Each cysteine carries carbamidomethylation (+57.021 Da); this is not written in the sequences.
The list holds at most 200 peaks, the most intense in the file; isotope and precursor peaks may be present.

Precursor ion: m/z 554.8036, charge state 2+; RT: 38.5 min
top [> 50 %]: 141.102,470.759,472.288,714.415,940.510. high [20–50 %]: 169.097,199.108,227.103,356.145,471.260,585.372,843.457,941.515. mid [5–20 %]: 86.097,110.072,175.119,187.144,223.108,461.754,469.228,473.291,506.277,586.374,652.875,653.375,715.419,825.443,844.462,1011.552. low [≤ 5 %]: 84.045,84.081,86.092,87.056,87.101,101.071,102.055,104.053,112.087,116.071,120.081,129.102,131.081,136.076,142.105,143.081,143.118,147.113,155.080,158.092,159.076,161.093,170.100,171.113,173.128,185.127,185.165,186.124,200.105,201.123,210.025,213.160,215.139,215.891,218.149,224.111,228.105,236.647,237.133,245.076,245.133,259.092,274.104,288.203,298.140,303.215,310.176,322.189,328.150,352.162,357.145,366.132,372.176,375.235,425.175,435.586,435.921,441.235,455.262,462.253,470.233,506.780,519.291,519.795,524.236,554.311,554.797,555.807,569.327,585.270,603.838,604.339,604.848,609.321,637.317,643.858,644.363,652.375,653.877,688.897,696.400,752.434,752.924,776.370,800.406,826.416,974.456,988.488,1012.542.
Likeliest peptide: PAPEELPSIR
Confidence in the match: possible, 50%
Other candidates: PAPEELPSLR (possible, 50%)
Observed mass: 1107.593 Da
Labelled peaks for the first candidate:
| m/z | ion |
|---|---|
| 470.759 | y8++ |
| 940.510 | y8 |
| 141.102 | a2 |
| 472.288 | y4 |
| 714.415 | y6 |
| 169.097 | b2 |
| 843.457 | y7 |
| 227.103 | internal PE |
| 471.260 | y8++ iso1 |
| 356.145 | internal PEE |
| 585.372 | y5 |
| 199.108 | internal PE-CO |
| 941.515 | y8 iso1 |
| 86.097 | imm(L/I) |
| 175.119 | y1 |
| 715.419 | y6 iso1 |
| 844.462 | y7 iso1 |
| 461.754 | y8-H2O++ |
| 469.228 | internal PEEL |
| 506.277 | y9++ |
| 1011.552 | y9 |
| 473.291 | y4 iso1 |
| 825.443 | y7-H2O |
| 586.374 | y5 iso1 |
| 455.262 | y4-NH3 |
| 288.203 | y2 |
| 357.145 | internal PEE iso1 |
| 201.123 | internal SI |
| 696.400 | y6-H2O |
| 375.235 | y3 |
| 170.100 | b2 iso1 |
| 462.253 | y8-H2O++ iso1 |
| 506.780 | y9++ iso1 |
| 158.092 | y1-NH3 |
| 142.105 | a2 iso1 |
| 228.105 | internal PE iso1 |
| 173.128 | internal SI-CO |
| 84.045 | imm(E-H2O) |
| 609.321 | a6 |
| 372.176 | internal EEL |
| 102.055 | imm(E) |
| 259.092 | internal EE |
| 470.233 | internal PEEL iso1 |
| 524.236 | b5 |
| 298.140 | internal APE |
| 637.317 | b6 |
| 87.101 | imm(L/I) iso1 |
| 112.087 | imm(R-NH3) |

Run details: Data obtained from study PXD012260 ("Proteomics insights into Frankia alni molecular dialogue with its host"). The origin of the sample is Frankia alni ACN14a. Sample conditions: strain: ACN14a. The digestion used trypsin. Instrument | Q Exactive.